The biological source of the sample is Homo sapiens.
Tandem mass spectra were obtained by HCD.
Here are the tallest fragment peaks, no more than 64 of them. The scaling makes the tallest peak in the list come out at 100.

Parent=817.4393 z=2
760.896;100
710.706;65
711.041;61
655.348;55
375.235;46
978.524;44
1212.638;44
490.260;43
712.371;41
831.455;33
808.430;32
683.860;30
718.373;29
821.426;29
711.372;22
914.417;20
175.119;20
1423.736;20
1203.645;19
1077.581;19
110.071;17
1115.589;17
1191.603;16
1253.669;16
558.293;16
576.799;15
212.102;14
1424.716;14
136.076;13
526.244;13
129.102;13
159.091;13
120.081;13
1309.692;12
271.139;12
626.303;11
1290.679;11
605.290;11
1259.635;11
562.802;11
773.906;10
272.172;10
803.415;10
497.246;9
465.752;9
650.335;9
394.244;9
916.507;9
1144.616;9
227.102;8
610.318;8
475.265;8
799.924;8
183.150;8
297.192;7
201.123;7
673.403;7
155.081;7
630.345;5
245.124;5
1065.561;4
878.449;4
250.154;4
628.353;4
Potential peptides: {"LPGGPPHFILDDISR": 0.99}
Modified residues: none
Chemical formula: C75H116N20O21
Theoretical neutral mass: 1632.8624 Da
Explained intensity: 58%
Protein's organism: Homo sapiens
Measured neutral mass: 1632.864 Da
Residues the ladder does not order: I13-S14
Fragment matches:
Imm-H: 110.071
Imm-F: 120.081
int(PG): 155.081
y(1): 175.119
a(2): 183.150
int(IS): 201.123
int(PGG): 212.102
y(2)-NH3: 245.124
b(3)-H2O: 250.154
y(3): 375.235
y(4): 490.260
y(9)^2: 558.293
y(5): 605.290
y(11)^2: 655.348
y(12)^2: 683.860
y(13)^2: 712.371
y(6): 718.373
y(14)^2: 760.896
b(8): 803.415
prec-H2O^2: 808.430
y(7): 831.455
b(9): 916.507
y(8): 978.524
y(9): 1115.589
b(11): 1144.616
y(10): 1212.638
b(12): 1259.635
y(11): 1309.692
y(13): 1423.736